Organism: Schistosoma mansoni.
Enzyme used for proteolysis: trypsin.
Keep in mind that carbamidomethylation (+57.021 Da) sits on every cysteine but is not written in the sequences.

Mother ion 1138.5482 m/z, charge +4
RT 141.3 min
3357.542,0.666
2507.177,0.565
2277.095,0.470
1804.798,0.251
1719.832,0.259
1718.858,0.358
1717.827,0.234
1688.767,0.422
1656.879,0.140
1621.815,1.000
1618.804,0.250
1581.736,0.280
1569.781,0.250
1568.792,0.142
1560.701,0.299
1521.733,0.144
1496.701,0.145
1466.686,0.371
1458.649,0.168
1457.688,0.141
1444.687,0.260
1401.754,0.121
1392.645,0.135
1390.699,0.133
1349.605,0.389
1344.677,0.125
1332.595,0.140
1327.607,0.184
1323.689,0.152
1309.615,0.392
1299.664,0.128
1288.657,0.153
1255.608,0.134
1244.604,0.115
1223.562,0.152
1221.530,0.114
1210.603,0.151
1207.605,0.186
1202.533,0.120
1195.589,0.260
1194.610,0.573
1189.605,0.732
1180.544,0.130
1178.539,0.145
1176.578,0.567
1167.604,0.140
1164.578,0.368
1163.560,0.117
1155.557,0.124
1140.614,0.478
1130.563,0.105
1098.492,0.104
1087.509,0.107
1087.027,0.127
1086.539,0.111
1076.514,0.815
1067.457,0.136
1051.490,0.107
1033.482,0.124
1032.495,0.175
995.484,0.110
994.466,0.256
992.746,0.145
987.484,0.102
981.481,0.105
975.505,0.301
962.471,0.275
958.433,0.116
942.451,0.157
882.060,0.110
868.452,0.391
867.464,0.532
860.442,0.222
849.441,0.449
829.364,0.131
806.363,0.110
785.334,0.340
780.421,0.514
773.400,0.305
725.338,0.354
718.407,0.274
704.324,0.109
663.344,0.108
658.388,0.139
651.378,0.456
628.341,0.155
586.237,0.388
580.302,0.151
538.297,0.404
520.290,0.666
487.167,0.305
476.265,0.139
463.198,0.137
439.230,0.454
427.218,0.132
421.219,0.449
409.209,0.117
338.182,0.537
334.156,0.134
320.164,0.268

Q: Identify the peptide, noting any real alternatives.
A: SIHTVLESPTEPVTEYNFSSNESHFTSELVLNEDNKEVTK [firm]

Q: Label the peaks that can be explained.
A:
y9 1076.51
y10 1189.61
b5-H2O 520.29
y29 3357.54
b11 1194.61
b11-H2O 1176.58
y22 2507.18
b3 338.18
b8 867.46
b7 780.42
b6 651.38
b4 439.23
b4-H2O 421.22
b8-H2O 849.44
b5 538.30
y15 1718.86
y8 962.47
y6 718.41
y23++ 1327.61
b26-H2O++ 1458.65
y11 1288.66
y21++ 1210.60
y25-NH3++ 1457.69
y4 476.27
b13 1390.70
int. LESP 427.22
y12 1401.75
int. PVTEYN 704.32
y28+++ 1087.51